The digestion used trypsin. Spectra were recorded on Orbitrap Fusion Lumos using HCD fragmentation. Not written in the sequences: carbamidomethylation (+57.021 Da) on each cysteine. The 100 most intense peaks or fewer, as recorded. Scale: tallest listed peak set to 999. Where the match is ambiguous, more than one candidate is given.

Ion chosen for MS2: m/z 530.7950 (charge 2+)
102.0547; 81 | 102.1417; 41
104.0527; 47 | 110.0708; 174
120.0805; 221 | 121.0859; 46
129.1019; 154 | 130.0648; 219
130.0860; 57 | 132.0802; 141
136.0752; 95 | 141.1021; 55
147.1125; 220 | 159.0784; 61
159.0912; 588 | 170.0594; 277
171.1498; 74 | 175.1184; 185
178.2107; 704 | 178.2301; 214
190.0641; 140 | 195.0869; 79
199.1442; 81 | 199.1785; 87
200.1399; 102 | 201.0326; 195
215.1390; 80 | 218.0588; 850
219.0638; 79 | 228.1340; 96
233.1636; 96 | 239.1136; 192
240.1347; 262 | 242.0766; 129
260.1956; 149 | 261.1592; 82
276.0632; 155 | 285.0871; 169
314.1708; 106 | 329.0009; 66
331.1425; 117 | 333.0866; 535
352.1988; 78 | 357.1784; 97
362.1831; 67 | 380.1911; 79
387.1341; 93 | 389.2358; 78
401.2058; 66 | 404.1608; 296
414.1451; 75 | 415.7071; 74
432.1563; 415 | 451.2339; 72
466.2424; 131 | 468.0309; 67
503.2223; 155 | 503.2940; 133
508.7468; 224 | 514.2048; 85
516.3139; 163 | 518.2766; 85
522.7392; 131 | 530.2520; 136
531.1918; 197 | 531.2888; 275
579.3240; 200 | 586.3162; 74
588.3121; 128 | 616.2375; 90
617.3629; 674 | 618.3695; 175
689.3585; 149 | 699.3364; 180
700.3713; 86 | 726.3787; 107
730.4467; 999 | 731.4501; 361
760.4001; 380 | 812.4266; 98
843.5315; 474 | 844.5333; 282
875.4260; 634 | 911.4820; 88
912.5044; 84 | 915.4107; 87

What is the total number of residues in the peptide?
It contains 9 residues.

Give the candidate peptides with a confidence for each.
1. GCILTLVER: near certain, 99%

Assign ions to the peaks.
175.1184 [y1], 516.3139 [y4], 617.3629 [y5], 730.4467 [y6], 843.5315 [y7], 218.0588 [b2], 331.1425 [b3], 190.0641 [a2], 102.0547 [Imm-E], 219.0638 [b2 isotope], 618.3695 [y5 isotope], 731.4501 [y6 isotope], 844.5333 [y7 isotope]

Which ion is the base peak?
m/z: 730.4467 | Ion: y6 | Description: the last 6 residues (LTLVER), charge 1+

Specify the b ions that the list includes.
b2 and b3.